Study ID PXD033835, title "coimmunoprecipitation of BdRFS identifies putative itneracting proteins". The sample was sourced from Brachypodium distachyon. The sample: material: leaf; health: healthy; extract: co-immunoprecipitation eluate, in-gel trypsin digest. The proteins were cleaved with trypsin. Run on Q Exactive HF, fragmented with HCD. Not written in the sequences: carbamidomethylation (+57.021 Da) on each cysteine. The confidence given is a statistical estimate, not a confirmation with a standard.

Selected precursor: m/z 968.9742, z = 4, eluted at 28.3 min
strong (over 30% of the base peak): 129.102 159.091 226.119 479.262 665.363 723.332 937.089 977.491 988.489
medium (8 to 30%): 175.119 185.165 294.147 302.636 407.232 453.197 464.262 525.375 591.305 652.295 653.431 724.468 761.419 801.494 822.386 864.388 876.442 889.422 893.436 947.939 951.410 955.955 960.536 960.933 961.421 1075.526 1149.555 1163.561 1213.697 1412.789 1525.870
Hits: no confident match
Neutral mass: 3871.868 Da